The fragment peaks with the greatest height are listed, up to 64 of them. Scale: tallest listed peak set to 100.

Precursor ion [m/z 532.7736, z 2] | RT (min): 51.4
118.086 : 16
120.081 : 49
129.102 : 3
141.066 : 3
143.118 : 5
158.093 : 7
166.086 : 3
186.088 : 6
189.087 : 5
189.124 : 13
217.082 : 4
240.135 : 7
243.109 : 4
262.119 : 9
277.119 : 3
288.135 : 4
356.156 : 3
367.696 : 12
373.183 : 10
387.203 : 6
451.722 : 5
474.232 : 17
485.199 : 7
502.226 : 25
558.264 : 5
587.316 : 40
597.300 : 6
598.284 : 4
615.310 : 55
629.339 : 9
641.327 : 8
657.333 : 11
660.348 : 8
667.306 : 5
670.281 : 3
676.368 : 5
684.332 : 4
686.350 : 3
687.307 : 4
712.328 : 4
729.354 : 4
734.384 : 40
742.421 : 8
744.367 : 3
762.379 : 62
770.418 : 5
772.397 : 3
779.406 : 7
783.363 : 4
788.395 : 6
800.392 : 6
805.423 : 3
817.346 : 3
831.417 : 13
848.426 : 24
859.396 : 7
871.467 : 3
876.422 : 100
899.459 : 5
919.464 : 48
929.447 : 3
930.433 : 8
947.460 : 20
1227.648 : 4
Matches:
1. SERELFNAV: 99%
Mods: none; Monoisotopic mass: 1063.5298 Da; Bond coverage: 7 of 8; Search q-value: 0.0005; Protein: Serine/threonine-protein kinase RIO3 (RIOK3, O14730); Position in protein: 460-468
Peak assignments:
118.086 : 16 <y(1)>
120.081 : 49 <immonium F>
129.102 : 3 <n/a>
141.066 : 3 <n/a>
143.118 : 5 <n/a>
158.093 : 7 <int. NA-28>
166.086 : 3 <n/a>
186.088 : 6 <int. NA>
189.087 : 5 <a(2)>
189.124 : 13 <y(2)>
217.082 : 4 <b(2)>
240.135 : 7 <n/a>
243.109 : 4 <n/a>
262.119 : 9 <int. FN>
277.119 : 3 <n/a>
288.135 : 4 <n/a>
356.156 : 3 <b(3)-17>
367.696 : 12 <n/a>
373.183 : 10 <b(3)>
387.203 : 6 <n/a>
451.722 : 5 <n/a>
474.232 : 17 <b(8)(2+)>
485.199 : 7 <b(4)-17>
502.226 : 25 <b(4)>
558.264 : 5 <n/a>
587.316 : 40 <a(5)>
597.300 : 6 <b(5)-18>
598.284 : 4 <b(5)-17>
615.310 : 55 <b(5)>
629.339 : 9 <n/a>
641.327 : 8 <n/a>
657.333 : 11 <n/a>
660.348 : 8 <n/a>
667.306 : 5 <n/a>
670.281 : 3 <n/a>
676.368 : 5 <n/a>
684.332 : 4 <n/a>
686.350 : 3 <n/a>
687.307 : 4 <n/a>
712.328 : 4 <n/a>
729.354 : 4 <n/a>
734.384 : 40 <a(6)>
742.421 : 8 <n/a>
744.367 : 3 <b(6)-18>
762.379 : 62 <b(6)>
770.418 : 5 <n/a>
772.397 : 3 <n/a>
779.406 : 7 <n/a>
783.363 : 4 <n/a>
788.395 : 6 <n/a>
800.392 : 6 <n/a>
805.423 : 3 <n/a>
817.346 : 3 <n/a>
831.417 : 13 <n/a>
848.426 : 24 <a(7)>
859.396 : 7 <b(7)-17>
871.467 : 3 <n/a>
876.422 : 100 <b(7)>
899.459 : 5 <n/a>
919.464 : 48 <a(8)>
929.447 : 3 <b(8)-18>
930.433 : 8 <b(8)-17>
947.460 : 20 <b(8)>
1227.648 : 4 <n/a>

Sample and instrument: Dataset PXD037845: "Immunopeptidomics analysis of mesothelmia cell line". Species: Homo sapiens. No protease was added before measurement. Acquired on Orbitrap Fusion.